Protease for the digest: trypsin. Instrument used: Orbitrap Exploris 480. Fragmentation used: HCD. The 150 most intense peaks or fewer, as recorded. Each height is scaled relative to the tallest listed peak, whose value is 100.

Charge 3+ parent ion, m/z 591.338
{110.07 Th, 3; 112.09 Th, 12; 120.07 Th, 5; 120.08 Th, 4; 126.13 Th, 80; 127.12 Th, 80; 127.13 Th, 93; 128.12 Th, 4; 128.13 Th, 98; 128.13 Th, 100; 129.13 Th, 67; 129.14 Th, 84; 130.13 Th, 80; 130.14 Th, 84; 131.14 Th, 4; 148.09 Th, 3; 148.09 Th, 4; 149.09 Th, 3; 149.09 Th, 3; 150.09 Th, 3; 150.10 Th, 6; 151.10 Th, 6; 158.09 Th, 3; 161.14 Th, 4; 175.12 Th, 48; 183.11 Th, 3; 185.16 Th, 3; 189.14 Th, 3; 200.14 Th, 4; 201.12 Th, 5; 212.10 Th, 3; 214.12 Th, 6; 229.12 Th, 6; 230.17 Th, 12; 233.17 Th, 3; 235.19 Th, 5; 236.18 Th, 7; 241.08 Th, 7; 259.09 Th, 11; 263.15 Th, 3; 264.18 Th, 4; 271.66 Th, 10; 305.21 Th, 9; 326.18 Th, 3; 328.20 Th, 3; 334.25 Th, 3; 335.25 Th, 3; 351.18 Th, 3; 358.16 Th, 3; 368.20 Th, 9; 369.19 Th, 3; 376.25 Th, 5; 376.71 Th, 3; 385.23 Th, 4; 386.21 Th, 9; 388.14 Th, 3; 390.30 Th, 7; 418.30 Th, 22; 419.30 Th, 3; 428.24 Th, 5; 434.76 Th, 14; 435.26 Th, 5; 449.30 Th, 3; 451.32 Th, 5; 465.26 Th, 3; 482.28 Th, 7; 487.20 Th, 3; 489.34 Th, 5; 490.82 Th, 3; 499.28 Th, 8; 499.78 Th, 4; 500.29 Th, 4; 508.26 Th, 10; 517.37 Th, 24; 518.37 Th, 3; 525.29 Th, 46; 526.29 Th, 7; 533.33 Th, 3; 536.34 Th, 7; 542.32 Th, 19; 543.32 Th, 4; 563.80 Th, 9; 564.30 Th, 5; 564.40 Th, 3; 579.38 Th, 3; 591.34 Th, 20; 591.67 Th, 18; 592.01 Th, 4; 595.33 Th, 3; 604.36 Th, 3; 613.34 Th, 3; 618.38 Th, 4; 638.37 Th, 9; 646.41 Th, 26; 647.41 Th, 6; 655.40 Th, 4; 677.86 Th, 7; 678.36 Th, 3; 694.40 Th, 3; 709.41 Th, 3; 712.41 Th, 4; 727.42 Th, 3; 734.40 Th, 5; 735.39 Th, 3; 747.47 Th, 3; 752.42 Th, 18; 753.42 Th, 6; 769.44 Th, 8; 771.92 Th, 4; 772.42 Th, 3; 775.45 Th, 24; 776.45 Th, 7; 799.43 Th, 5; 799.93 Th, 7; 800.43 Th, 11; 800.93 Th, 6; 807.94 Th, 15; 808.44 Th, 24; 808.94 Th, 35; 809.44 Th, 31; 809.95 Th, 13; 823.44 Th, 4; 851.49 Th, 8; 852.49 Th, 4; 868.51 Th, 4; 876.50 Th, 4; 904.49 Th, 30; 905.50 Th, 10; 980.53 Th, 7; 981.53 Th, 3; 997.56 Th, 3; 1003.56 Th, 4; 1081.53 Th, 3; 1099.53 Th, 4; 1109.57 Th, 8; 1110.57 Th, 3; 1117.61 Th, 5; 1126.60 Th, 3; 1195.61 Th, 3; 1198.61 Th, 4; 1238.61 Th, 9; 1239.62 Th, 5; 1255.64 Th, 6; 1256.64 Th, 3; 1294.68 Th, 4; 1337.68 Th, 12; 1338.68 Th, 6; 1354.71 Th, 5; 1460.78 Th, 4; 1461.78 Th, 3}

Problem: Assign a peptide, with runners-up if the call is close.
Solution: [+304.2071]-LVEEEVNIPNRR (confidence 99%)

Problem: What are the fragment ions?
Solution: 128.13: tag reporter, 128.13: tag reporter, 127.13: tag reporter, 129.14: tag reporter, 130.14: tag reporter, 130.13: tag reporter, 126.13: tag reporter, 127.12: tag reporter, 129.13: tag reporter, 175.12: y1, 525.29: y4-NH3, 904.49: b5, 646.41: b3, 517.37: b2, 775.45: b4, 418.30: b1, 591.34: precursor^3, 542.32: y4, 752.42: y6-NH3, 591.67: precursor^3 13C, 434.76: y7^2, 1337.68: y11-NH3, 112.09: imm. R-NH3, 259.09: internal EE, 271.66: y4^2, 905.50: b5 13C, 1238.61: y10-NH3, 563.80: y9^2, 368.20: internal PNR, 305.21: intact tag, 638.37: y5-NH3, 851.49: y7-NH3, 1109.57: y9-NH3, 769.44: y6, 499.28: y8^2, 241.08: internal EE-H2O, 677.86: y11^2, 390.30: a1, 980.53: y8-NH3, 526.29: y4-NH3 13C, 776.45: b4 13C, 753.42: y6-NH3 13C, 229.12: internal VE, 1338.68: y11-NH3 13C, 214.12: internal VN, 1255.64: y10, 647.41: b3 13C, 1239.62: y10-NH3 13C, 1117.61: b7, 1354.71: y11, 564.30: y9^2 13C, 428.24: y3-NH3, 201.12: internal VE-CO, 435.26: y7^2 13C, 1003.56: b6, 592.01: precursor^3 13C2, 385.23: y6^2, 655.40: y5, 543.32: y4 13C, 499.78: y8^2 13C, 852.49: y7-NH3 13C, 876.50: a5, 131.14: tag reporter, 868.51: y7, 263.15: y4-NH3^2, 678.36: y11^2 13C, 328.20: y5^2, 997.56: y8, 487.20: internal VEEE, 1126.60: y9, 518.37: b2 13C, 212.10: internal PN, 419.30: b1 13C, 358.16: internal VEE, 158.09: y1-NH3, 388.14: internal EEE, 1256.64: y10 13C, 981.53: y8-NH3 13C, 376.71: y6-NH3^2, 1110.57: y9-NH3 13C

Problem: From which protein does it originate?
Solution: Methionine adenosyltransferase 2 subunit beta (MAT2B, Q9NZL9), residues 19 to 30.